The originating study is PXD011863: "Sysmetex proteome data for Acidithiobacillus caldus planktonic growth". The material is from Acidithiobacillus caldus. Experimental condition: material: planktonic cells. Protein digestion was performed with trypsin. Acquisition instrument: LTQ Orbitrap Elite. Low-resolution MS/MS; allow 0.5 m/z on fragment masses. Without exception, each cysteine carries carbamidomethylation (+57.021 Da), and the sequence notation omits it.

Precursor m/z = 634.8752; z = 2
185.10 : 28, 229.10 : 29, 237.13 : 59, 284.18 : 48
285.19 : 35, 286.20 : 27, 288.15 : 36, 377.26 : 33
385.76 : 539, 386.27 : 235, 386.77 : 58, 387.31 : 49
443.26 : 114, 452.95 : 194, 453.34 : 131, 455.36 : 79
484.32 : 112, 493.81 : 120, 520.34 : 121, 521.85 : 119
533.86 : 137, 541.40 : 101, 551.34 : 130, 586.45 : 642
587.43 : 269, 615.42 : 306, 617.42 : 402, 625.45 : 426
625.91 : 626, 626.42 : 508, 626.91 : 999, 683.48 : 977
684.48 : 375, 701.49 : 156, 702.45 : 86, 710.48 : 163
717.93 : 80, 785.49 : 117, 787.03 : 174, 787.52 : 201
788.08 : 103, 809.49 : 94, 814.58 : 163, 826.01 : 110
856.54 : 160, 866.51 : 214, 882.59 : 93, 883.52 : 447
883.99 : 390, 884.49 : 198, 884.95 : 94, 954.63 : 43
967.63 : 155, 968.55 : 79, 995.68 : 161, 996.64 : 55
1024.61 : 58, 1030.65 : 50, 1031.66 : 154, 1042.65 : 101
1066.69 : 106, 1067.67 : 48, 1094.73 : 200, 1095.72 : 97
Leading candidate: GLQRLDQALVR, probability 99%
Modifications: none
Elemental formula: C54H97N19O16
Explained intensity: 36%
Source protein: Adenylosuccinate lyase (BAE27_00710, A0A1E7YVW9)
Protein's organism: Acidithiobacillus caldus
Fragment assignments: 387.31 = y3, 455.36 = b4, 551.34 = b5-NH3, 586.45 = y5, 587.43 = y5 13C, 625.91 = prec-H2O(2+), 683.48 = b6, 684.48 = b6 13C, 701.49 = y6, 702.45 = y6 13C, 814.58 = y7, 882.59 = b8, 967.63 = a9, 995.68 = b9, 996.64 = b9 13C, 1066.69 = a10, 1094.73 = b10, 1095.72 = b10 13C